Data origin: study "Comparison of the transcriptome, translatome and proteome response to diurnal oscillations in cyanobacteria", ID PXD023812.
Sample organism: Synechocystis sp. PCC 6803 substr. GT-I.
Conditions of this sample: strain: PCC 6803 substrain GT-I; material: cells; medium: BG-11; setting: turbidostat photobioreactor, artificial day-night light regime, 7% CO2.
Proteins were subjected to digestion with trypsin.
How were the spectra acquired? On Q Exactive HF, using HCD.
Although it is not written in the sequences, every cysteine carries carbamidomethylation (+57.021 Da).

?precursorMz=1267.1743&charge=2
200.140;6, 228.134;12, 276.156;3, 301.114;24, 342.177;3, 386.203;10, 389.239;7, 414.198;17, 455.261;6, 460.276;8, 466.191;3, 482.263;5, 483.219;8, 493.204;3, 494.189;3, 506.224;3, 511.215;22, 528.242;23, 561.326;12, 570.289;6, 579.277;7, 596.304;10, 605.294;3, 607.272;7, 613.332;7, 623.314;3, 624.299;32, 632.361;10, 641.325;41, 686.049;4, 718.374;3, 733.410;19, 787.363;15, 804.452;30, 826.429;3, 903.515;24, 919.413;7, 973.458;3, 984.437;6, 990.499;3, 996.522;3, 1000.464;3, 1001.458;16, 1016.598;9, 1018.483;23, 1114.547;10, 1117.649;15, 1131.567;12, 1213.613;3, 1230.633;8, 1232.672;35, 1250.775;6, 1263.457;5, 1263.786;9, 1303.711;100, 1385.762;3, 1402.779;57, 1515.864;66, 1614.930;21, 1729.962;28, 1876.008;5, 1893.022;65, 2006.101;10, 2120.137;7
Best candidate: ADNLNIYDVLVADTIVATATALEK
Estimated probability: 99%
Modified residues: none
Formula: C112H185N27O39
Calculated mass: 2532.3323 Da
Precursor mass error: +0.7 ppm
Matched intensity: 89%
Cleavages seen: 20 of 23
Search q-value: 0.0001
Protein: Large ribosomal subunit protein uL4 (rplD, P73319)
Position in protein: 180-203
Fragment assignments:
m/z 200.140: internal NL-CO
m/z 228.134: internal NL
m/z 276.156: y2
m/z 301.114: b3
m/z 342.177: internal NLN
m/z 386.203: a4
m/z 389.239: y3
m/z 414.198: b4
m/z 455.261: internal NLNI
m/z 460.276: y4
m/z 506.224: internal NIYD
m/z 511.215: b5-NH3
m/z 528.242: b5
m/z 561.326: y5
m/z 613.332: a6
m/z 623.314: b6-H2O
m/z 624.299: b6-NH3
m/z 632.361: y6
m/z 641.325: b6
m/z 733.410: y7
m/z 787.363: b7-NH3
m/z 804.452: y8
m/z 903.515: y9
m/z 919.413: b8
m/z 1000.464: b9-H2O
m/z 1001.458: b9-NH3
m/z 1016.598: y10
m/z 1018.483: b9
m/z 1114.547: b10-NH3
m/z 1117.649: y11
m/z 1131.567: b10
m/z 1213.613: b11-NH3
m/z 1230.633: b11
m/z 1232.672: y12
m/z 1303.711: y13
m/z 1385.762: y14-NH3
m/z 1402.779: y14
m/z 1515.864: y15
m/z 1614.930: y16
m/z 1729.962: y17
m/z 1876.008: y18-NH3
m/z 1893.022: y18
m/z 2006.101: y19
m/z 2120.137: y20